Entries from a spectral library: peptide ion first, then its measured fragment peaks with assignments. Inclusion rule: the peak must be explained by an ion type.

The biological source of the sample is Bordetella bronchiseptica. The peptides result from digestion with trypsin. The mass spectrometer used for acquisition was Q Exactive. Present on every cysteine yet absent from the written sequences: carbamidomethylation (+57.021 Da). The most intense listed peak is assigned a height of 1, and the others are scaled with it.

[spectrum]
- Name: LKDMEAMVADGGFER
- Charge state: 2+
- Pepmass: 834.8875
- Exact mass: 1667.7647
mz           abundance    annotation
565.2721     1.00         y5
1052.4807    0.68         y10
1427.5911    0.66         y13
751.3352     0.61         y7
850.4034     0.52         y8
981.4429     0.50         y9
357.2125     0.41         b3
1181.5244    0.39         y11
175.1187     0.36         y1
242.1858     0.33         b2
1312.5616    0.24         y12
680.2972     0.19         y6
376.1166     0.16         int. DME
447.1534     0.15         int. DMEA
778.3456     0.12         y14²⁺
247.0743     0.12         int. DM
219.0793     0.11         int. DM-CO
120.0807     0.10         imm F
617.2963     0.08         b5
244.1282     0.08         int. KD
339.2032     0.08         b3-H2O
688.3342     0.07         b6
332.1273     0.07         int. MEA
819.3741     0.07         b7
918.4407     0.06         b8
504.2106     0.06         int. KDME
225.1593     0.06         b2-NH3
488.2563     0.06         b4
158.0921     0.05         y1-NH3
375.1692     0.05         int. KDM
287.1341     0.04         y2-NH3
201.0868     0.04         int. EA
104.0531     0.04         imm M
589.3000     0.04         a5
508.2497     0.03         y4
548.2480     0.03         y5-NH3
112.0871     0.03         imm R-NH3
663.2761     0.03         y6-NH3
261.0906     0.03         int. ME
101.1077     0.03         imm K
Estimated probability: 99%

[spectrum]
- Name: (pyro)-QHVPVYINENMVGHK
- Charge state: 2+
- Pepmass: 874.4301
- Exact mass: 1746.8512
mz           abundance    annotation
249.0975     1.00         b2
348.1659     0.25         b3
221.1027     0.23         a2
1400.7020    0.21         y12
110.0714     0.20         imm H
169.1332     0.19         int. VP-CO
129.1022     0.17         y1-H2O
136.0753     0.16         imm Y
197.1274     0.15         int. VP
928.4289     0.09         y8
1204.5773    0.09         y10
360.1899     0.08         int. PVY
147.1130     0.08         y1
320.1702     0.07         a3
195.0887     0.07         int. GH
101.0712     0.06         imm Q
440.2641     0.05         y4
341.1925     0.05         y3
1041.5122    0.05         y9
685.3367     0.04         y6
544.2831     0.04         b5
130.0863     0.03         y1-NH3
Estimated probability: 99%

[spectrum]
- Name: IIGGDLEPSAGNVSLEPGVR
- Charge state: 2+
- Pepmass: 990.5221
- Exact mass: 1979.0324
mz           abundance    annotation
1282.6752    1.00         y13
428.2603     0.45         y4
343.1609     0.24         int. IGGD
199.1804     0.21         a2
456.2451     0.15         b5
1027.5541    0.13         y10
757.4197     0.13         y7
175.1189     0.13         y1
1411.7194    0.12         y14
557.3000     0.10         y5
227.1751     0.10         b2
230.0767     0.08         int. GGD
243.1335     0.08         int. LE
670.3838     0.06         y6
698.3729     0.06         b7
438.2351     0.06         b5-H2O
1098.5905    0.05         y11
641.8400     0.05         y13²⁺
1753.8704    0.05         y18
1185.6217    0.05         y12
1524.8019    0.04         y15
541.3373     0.04         a6
1265.6525    0.04         y13-NH3
526.2612     0.04         int. PSAGNV
569.3304     0.03         b6
856.4919     0.03         y8
201.1229     0.03         int. SL
229.1178     0.02         int. DL
1264.6620    0.02         y13-H2O
215.1388     0.02         int. LE-CO
358.1599     0.02         int. DLE
1393.7178    0.02         y14-H2O
284.1974     0.02         b3
680.3637     0.02         b7-H2O
Estimated probability: 99%

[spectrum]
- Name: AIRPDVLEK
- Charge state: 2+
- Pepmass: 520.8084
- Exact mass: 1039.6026
mz           abundance    annotation
129.1026     1.00         y1-H2O
147.1130     0.54         y1
553.3106     0.53         b5
130.0867     0.49         y1-NH3
652.3798     0.30         b6
112.0875     0.30         imm R-NH3
102.0557     0.27         imm E
258.1453     0.26         y2-H2O
157.1337     0.21         a2
765.4698     0.14         b7
185.1285     0.10         b2
341.2298     0.08         b3
895.5003     0.07         b8+i
894.5023     0.07         b8
276.1561     0.07         y2
866.5054     0.06         a8
Estimated probability: 99%